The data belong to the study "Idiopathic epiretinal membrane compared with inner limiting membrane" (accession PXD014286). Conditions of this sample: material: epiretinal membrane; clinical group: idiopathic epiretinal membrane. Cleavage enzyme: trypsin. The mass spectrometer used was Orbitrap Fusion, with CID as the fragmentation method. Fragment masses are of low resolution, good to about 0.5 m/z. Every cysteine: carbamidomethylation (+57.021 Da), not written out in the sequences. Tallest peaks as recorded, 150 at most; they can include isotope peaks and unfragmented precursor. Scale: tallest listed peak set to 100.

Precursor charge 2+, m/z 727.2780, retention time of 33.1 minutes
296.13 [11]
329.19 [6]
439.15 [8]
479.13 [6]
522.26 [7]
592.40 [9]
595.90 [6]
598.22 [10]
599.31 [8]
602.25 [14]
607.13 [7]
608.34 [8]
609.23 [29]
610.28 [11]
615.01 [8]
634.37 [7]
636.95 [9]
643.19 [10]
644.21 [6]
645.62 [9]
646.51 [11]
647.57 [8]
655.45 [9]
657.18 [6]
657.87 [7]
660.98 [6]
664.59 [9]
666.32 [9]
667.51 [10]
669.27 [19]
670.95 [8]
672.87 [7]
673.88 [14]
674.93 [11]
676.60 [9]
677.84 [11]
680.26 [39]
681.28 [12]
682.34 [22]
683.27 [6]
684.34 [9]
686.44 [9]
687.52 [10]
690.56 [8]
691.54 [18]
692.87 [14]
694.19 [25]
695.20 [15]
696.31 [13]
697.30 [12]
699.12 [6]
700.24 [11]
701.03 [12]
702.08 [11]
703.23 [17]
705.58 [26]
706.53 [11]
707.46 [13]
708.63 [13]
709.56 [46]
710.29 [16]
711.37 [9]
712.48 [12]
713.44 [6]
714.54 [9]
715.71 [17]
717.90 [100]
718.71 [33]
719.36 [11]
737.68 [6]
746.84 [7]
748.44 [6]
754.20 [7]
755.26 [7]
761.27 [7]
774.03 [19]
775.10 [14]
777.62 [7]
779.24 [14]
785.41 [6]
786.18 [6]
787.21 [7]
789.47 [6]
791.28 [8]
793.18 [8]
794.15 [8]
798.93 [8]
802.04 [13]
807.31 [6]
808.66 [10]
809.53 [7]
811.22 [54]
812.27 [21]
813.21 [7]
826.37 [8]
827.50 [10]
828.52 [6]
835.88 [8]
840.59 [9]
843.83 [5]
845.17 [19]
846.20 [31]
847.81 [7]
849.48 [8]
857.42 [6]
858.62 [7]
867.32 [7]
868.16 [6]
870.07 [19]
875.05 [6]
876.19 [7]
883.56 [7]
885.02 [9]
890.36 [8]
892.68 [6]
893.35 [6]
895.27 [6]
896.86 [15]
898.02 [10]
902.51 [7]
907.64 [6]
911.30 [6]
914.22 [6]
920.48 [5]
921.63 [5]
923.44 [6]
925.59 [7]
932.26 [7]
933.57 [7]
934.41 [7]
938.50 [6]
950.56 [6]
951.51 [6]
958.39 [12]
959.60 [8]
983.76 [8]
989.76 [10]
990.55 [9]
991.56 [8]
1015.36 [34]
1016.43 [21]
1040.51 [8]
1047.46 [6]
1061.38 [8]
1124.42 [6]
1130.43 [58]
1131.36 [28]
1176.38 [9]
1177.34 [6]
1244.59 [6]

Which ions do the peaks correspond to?
y4+ = 522.26; y5+ +S = 609.23; y6+ +A = 680.26; y7+ +M = 811.22; y8+ +F = 958.39; y9+ +G = 1015.36; y10+ +D = 1130.43; b3+ +CYD = 439.15; b5+ +GF = 643.19; b7+ +MA = 845.17; b8+ +S = 932.26; b9+ +E = 1061.38; b10+ +D = 1176.38; b8-H2O+ = 914.22; a2+ = 296.13; p-H2O++ = 717.90; y5+ isotope = 610.28; y6+ isotope = 681.28; y7+ isotope = 812.27; y9+ isotope = 1016.43; y10+ isotope = 1131.36; b10+ isotope = 1177.34

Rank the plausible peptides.
CYDGFMASEDMK
Confidence: very high, 99%

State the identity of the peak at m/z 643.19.
That's b5+ at m/z 643.19, in other words the first 5 residues (CYDGF), charge 1+.